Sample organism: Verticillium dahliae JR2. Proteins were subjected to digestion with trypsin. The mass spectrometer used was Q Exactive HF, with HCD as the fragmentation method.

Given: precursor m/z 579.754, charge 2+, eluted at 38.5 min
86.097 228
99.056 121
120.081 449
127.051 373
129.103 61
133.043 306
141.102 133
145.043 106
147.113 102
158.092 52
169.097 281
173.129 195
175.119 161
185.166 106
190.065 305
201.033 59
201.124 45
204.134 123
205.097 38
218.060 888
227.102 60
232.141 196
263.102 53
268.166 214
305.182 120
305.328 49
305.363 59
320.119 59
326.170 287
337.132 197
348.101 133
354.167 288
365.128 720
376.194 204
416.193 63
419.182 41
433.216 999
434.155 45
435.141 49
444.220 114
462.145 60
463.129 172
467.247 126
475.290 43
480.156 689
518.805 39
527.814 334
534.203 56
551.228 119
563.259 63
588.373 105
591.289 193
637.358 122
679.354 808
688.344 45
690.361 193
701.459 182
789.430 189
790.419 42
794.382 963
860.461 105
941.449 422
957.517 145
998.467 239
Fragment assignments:
- 175.119: y1
- 232.141: y2
- 376.194: y4
- 433.216: y5
- 679.354: y7
- 794.382: y8
- 941.449: y9
- 998.467: y10
- 218.060: b2
- 365.128: b3
- 480.156: b4
- 158.092: y1-NH3
- 416.193: y5-NH3
- 563.259: y6-NH3
- 462.145: b4-H2O
- 133.043: a1
- 190.065: a2
- 337.132: a3
- 205.097: internal GF
- 263.102: internal FD
- 120.081: Imm-F
Interpretation: C[+57.0215]GFDVFGGSGR 99%
Explained intensity: 58%; Backbone bonds with an ion: 8 of 10; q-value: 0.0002; Observed mass: 1157.493 Da; Order taken from the database: V5-F6, G8-S9